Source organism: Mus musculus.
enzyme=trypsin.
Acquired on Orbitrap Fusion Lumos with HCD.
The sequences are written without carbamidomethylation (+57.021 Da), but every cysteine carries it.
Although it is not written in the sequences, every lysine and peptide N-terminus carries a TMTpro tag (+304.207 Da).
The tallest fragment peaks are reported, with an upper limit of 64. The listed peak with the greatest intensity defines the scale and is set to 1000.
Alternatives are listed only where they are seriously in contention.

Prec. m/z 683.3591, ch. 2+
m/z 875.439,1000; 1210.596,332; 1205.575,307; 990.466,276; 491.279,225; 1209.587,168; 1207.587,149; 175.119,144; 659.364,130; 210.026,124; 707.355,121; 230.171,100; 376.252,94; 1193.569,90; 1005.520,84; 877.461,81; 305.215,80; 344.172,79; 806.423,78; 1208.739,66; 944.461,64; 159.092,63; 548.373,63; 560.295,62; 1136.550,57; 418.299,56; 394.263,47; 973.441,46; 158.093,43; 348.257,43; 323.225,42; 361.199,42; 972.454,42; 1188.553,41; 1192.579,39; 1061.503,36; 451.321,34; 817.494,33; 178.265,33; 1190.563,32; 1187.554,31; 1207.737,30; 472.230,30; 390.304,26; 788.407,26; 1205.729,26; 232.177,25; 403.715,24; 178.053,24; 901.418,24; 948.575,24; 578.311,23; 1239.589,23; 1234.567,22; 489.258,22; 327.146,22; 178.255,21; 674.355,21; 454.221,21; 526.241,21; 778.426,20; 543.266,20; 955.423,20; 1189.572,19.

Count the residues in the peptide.
It has 9 residues.

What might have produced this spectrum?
{"AN[+0.9840]SEVAQWR": 0.99}

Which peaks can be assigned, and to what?
875.439 [y7] | 990.466 [y8] | 491.279 [b2] | 175.119 [y1] | 659.364 [y5] | 707.355 [b4] | 376.252 [b1] | 1005.520 [b7] | 877.461 [b6] | 305.215 [tag ion] | 344.172 [y2-NH3] | 806.423 [b5] | 159.092 [imm W] | 560.295 [y4] | 973.441 [y8-NH3] | 158.093 [y1-NH3] | 348.257 [a1] | 361.199 [y2] | 972.454 [y8-H2O] | 472.230 [y3-NH3] | 788.407 [y6] | 578.311 [b3] | 489.258 [y3] | 674.355 [parent-H2O++] | 778.426 [a5] | 543.266 [y4-NH3]